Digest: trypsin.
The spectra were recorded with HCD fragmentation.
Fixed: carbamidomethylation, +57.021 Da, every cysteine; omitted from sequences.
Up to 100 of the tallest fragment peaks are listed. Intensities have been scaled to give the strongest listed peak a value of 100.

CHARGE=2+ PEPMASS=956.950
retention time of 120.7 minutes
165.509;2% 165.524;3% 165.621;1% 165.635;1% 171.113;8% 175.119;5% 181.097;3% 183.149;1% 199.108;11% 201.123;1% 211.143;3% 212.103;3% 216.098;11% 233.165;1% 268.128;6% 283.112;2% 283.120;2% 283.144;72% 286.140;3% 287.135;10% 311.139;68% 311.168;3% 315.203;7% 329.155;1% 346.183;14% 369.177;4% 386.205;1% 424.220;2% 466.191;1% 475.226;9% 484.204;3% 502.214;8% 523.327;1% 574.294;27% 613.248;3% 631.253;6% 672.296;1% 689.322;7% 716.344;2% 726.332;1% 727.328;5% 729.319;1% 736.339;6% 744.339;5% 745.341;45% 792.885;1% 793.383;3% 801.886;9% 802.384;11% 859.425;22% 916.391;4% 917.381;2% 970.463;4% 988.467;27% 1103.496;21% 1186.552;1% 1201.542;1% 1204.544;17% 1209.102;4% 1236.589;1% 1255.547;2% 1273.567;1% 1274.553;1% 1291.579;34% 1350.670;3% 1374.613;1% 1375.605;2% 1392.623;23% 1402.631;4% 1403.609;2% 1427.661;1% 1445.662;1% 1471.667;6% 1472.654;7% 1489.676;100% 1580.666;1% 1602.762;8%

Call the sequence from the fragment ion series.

For precursor m/z 956.950 and charge 2+: neutral mass 1911.885 Da.

y-ion series, C-terminus onward, starting at 19.018 (water plus a proton):
y1 175.119: +156.101 = R
y3 346.183: +171.064 = a gap that may be G + N (this step gives no order)
y4 475.226: +129.043 = E
y5 574.294: +99.068 = V
y6 689.322: +115.028 = D
y8 859.425: +170.103 = a gap that may be A + V, or G + L/I (this step gives no order)
y9 988.467: +129.042 = E
y10 1103.496: +115.029 = D
y11 1204.544: +101.048 = T
y12 1291.579: +87.035 = S
y13 1392.623: +101.044 = T
y14 1489.676: +97.053 = P
y15 1602.762: +113.086 = L/I
Interval from the last y ion to the full peptide (MH+): 310.13 = a gap that may be F + Y (this step gives no order)

Reading the b ions from the N-terminus, with a proton (1.007) as the start:
b2 311.139: +310.132 = a gap that may be F + Y (this step gives no order)
b3 424.220: +113.081 = L/I

The steps fix [gap 310.132]LPTSTDE[gap 170.103]DVE[gap 171.064]R, where a mass stands for residues that they leave open. Read L as L or I.

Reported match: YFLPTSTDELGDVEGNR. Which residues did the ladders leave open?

Gap 310.132 -> YF (310.132)
Gap 170.103 -> LG (170.106)
Gap 171.064 -> GN (171.064)
Whole peptide: calculated 1911.885 Da, measured 1911.885.

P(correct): 99%
Assignments:
175.12  y1
346.18  y3
475.23  y4
574.29  y5
689.32  y6
859.43  y8
988.47  y9
1103.50  y10
1204.54  y11
1291.58  y12
1392.62  y13
1489.68  y14
745.34  y14(2+)
1602.76  y15
801.89  y15(2+)
311.14  b2
424.22  b3
329.16  y3-17
672.30  y6-17
729.32  y7-17
970.46  y9-18
1273.57  y12-18
1274.55  y12-17
1374.61  y13-18
1375.61  y13-17
1471.67  y14-18
1472.65  y14-17
736.34  y14-18(2+)
792.89  y15-18(2+)
283.14  a2
171.11  int(LG)
181.10  int(PT-18)
183.15  int(LP-28)
199.11  int(PT)
211.14  int(LP)
268.13  int(PTS-18)
286.14  int(PTS)
502.21  int(PTSTD)
631.25  int(PTSTDE)
802.38  y15(2+) 13C